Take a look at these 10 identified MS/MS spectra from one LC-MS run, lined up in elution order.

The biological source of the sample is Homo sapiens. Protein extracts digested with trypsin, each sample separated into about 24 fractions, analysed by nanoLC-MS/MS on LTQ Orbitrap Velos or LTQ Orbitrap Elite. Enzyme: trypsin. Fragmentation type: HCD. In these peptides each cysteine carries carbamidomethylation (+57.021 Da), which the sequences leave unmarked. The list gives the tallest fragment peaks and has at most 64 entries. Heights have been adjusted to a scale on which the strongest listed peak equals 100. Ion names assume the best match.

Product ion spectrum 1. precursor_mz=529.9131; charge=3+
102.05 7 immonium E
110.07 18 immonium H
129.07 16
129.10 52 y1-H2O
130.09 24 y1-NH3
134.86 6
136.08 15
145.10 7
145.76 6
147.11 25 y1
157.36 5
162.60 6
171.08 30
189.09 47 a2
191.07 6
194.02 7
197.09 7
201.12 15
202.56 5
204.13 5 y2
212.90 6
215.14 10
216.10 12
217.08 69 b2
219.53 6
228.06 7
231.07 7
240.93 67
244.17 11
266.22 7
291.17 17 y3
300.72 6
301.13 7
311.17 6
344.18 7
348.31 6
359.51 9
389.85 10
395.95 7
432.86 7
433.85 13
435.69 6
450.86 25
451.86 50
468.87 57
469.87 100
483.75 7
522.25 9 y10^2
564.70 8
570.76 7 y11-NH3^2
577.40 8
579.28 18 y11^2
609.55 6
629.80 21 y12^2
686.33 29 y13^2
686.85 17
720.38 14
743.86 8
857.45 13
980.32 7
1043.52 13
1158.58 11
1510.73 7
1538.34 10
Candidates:
* TDLTNGEHARSDSGK, 0.99
Explained intensity: 33%
From protein: Brefeldin A-inhibited guanine nucleotide-exchange protein 2 (ARFGEF2, Q9Y6D5)
Residues: 248-262

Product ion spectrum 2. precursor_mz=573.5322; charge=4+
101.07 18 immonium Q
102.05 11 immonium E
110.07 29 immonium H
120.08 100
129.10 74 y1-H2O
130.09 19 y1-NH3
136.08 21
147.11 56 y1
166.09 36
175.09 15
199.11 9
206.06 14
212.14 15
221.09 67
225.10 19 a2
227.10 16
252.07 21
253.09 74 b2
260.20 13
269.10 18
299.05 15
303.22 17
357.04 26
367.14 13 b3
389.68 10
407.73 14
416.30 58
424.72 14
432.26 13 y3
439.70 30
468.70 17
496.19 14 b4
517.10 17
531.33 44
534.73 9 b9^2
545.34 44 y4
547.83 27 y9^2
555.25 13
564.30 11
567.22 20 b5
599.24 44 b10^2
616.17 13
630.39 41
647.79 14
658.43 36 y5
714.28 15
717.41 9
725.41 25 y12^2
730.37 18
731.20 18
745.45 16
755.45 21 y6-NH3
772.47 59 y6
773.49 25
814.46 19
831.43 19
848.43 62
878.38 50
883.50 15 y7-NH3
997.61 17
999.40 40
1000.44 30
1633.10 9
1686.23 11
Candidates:
* DHNEAM(ox)KPEEPPQNLLREK, 0.99
Explained intensity: 38%
From protein: Protein-L-isoaspartate O-methyltransferase domain-containing protein 1 (PCMTD1, Q96MG8)
Residues: 319-337

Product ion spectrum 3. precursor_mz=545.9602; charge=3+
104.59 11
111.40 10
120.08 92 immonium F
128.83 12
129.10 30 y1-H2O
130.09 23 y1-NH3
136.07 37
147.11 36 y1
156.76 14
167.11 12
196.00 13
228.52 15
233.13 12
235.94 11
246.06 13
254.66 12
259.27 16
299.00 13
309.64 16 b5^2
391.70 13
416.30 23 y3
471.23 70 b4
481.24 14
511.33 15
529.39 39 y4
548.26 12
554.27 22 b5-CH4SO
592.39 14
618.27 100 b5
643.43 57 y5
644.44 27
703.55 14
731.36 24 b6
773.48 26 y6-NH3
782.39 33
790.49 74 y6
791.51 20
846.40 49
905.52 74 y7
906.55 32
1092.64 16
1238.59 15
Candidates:
* NRAEM(ox)IDFNIRIK, 0.99
Explained intensity: 60%
From protein: Junctional adhesion molecule B (JAM2, P57087)
Residues: 85-97

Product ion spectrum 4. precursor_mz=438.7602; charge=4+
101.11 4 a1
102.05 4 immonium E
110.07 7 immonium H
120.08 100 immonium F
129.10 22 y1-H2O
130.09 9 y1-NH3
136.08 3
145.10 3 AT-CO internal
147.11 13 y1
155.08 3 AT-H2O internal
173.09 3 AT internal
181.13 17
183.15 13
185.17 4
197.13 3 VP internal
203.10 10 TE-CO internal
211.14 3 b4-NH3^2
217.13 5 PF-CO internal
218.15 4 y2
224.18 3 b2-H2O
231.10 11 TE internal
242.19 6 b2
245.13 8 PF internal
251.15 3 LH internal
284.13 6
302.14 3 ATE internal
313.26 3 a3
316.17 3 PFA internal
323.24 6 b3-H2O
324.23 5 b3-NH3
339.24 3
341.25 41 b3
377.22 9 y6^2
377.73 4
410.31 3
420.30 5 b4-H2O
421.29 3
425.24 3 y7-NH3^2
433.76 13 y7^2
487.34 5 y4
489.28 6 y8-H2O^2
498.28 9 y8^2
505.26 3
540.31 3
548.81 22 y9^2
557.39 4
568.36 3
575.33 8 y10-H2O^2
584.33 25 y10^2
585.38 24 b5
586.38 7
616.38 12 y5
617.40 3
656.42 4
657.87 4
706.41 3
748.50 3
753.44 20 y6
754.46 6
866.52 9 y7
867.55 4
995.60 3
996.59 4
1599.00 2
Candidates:
* KLVPFATELHERLAK, 0.99
Explained intensity: 80%
From protein: Apolipoprotein A-IV (APOA4, P06727)
Residues: 79-93

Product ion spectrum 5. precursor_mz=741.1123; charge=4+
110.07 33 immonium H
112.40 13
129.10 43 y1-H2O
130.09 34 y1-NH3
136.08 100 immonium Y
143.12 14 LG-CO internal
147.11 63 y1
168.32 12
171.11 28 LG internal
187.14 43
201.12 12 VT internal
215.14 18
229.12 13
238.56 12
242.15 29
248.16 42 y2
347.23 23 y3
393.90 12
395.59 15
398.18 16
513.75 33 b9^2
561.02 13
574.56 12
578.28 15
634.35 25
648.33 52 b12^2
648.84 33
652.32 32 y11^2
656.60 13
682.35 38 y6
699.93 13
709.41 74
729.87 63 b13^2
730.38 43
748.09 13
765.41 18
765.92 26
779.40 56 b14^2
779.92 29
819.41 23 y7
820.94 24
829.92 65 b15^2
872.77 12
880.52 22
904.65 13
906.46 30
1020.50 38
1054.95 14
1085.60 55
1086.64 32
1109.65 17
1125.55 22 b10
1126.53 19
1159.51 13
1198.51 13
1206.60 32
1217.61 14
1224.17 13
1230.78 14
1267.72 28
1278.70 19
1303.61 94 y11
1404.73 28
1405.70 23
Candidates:
* ARDRHFAGDVLGYVTPWNSHGYDVTK, 0.90
Explained intensity: 47%
From protein: Chitinase domain-containing protein 1 (CHID1, Q9BWS9)
Residues: 72-97

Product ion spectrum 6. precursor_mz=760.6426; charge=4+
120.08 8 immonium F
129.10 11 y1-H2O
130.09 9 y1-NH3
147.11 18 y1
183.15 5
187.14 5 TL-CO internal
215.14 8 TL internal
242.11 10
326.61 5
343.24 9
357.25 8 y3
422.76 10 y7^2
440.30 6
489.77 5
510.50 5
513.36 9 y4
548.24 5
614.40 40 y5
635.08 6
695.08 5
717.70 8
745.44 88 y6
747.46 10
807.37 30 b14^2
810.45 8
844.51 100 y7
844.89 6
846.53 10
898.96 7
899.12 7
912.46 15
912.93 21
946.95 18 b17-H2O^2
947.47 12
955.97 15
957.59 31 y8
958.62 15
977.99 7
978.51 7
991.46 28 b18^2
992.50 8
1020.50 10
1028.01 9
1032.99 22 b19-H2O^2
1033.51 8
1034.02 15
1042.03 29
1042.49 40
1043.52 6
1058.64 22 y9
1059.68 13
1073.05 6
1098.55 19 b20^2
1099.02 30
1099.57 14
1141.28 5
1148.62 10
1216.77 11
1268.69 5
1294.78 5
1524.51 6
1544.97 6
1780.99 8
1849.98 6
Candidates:
* SGNEGREFYMRQTGPISATLVMTRPIK, 0.90
Explained intensity: 51%
From protein: Fibulin-5 (FBLN5, Q9UBX5)
Residues: 385-411

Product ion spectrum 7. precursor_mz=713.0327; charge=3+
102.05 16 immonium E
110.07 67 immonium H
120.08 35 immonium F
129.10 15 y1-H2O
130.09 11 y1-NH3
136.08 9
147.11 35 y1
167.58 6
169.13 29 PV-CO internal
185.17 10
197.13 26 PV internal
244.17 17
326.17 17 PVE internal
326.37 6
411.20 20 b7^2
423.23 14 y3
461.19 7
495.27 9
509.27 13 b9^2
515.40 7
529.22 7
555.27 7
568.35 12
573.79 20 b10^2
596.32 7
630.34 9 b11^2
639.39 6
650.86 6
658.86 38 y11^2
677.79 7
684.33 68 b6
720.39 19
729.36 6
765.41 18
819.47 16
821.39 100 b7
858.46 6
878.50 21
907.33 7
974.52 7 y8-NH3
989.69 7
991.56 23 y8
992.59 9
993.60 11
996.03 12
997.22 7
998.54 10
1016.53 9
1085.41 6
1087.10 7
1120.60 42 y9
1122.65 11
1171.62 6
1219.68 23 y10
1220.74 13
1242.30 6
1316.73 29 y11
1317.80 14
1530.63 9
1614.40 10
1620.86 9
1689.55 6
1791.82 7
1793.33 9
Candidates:
* (ac)-RLEAGDHPVELLARDFEK, 0.90
Explained intensity: 63%
From protein: SPARC (SPARC, P09486)
Residues: 205-222

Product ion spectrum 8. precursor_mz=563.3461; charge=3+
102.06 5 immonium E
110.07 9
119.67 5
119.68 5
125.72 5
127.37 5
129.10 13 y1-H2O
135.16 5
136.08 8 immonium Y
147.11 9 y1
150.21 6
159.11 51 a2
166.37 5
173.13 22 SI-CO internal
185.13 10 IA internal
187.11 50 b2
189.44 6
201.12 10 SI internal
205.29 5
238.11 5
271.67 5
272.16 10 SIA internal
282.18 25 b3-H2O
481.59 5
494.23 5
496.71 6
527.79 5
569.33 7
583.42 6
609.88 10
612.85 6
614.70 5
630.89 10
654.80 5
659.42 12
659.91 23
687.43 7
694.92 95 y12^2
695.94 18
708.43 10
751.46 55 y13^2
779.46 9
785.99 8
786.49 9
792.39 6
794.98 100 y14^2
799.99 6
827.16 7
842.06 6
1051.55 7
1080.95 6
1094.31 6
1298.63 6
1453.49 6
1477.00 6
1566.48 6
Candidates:
* VSIAVLRGLAYLREK, 0.90
Explained intensity: 61%
From protein: Dual specificity mitogen-activated protein kinase kinase 2 (MAP2K2, P36507)
Residues: 173-187

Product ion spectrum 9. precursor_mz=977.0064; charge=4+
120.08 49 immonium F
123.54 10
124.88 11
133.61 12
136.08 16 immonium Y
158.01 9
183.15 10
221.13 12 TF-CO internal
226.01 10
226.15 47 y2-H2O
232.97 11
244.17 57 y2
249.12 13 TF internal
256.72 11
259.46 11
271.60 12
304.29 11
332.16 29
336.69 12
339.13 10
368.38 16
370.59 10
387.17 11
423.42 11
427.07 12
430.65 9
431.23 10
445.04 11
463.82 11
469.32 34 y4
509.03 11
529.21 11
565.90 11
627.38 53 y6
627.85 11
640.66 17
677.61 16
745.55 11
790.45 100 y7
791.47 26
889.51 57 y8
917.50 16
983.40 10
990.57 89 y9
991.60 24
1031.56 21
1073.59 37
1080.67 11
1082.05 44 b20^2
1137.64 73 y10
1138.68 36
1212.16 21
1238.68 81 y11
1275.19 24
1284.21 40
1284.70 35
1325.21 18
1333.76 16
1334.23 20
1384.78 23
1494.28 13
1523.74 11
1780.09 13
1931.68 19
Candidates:
* EAELAARILLDQGQTHSVETPYGSVTFTVYGTPKPK with an M+1 precursor, 0.90
Explained intensity: 48%
From protein: Protein NDRG2 (NDRG2, Q9UN36)
Residues: 26-61

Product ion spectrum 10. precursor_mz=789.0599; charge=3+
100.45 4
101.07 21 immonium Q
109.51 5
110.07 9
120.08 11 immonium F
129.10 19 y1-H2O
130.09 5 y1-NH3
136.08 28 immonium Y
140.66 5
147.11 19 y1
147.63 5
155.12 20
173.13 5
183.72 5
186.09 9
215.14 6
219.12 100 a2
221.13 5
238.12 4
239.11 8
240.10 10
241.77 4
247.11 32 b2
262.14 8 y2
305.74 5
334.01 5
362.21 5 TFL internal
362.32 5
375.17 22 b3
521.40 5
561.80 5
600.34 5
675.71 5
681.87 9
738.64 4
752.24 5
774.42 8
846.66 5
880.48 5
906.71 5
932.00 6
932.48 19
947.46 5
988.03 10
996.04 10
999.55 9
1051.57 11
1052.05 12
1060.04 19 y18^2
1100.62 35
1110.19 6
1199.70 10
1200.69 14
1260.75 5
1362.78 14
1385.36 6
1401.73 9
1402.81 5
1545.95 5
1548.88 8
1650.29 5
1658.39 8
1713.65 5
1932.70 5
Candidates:
* M(ox)VQQSDLGQYVTFLRSFSDK, 0.90
Explained intensity: 42%
From protein: Alpha-1,3/1,6-mannosyltransferase ALG2 (ALG2, Q9H553)
Residues: 287-306